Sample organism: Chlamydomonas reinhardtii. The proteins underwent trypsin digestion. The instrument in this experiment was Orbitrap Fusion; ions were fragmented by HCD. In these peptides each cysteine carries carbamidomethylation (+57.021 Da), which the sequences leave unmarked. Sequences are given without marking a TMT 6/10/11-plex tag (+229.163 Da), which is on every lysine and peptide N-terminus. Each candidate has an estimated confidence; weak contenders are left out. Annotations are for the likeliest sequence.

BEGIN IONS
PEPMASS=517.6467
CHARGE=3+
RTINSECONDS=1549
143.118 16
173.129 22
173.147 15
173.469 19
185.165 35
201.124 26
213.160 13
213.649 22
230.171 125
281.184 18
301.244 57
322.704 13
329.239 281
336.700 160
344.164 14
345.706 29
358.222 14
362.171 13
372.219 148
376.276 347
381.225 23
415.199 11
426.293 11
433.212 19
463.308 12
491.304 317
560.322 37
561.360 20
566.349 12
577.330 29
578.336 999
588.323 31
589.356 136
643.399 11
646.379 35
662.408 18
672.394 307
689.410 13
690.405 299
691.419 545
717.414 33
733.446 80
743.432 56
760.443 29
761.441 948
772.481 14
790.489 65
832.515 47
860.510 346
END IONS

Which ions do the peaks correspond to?
376.276 -> y1, 491.304 -> y2, 578.336 -> y3, 691.419 -> y4, 790.489 -> y5, 329.239 -> b1, 426.293 -> b2, 589.356 -> b3, 690.405 -> b4, 761.441 -> b5, 860.510 -> b6, 560.322 -> y3-18, 772.481 -> y5-18, 672.394 -> b4-18, 743.432 -> b5-18, 301.244 -> a1, 561.360 -> a3, 662.408 -> a4, 733.446 -> a5, 832.515 -> a6, 173.129 -> internal-LS-28, 185.165 -> internal-VL-28, 201.124 -> internal-LS, 213.160 -> internal-VL, 344.164 -> internal-PYT-18, 362.171 -> internal-PYT, 433.212 -> internal-PYTA, 230.171 -> whole tag

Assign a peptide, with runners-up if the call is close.
VPYTAVLSDK (99%)

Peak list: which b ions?
b1, b2, b3, b4, b5 and b6.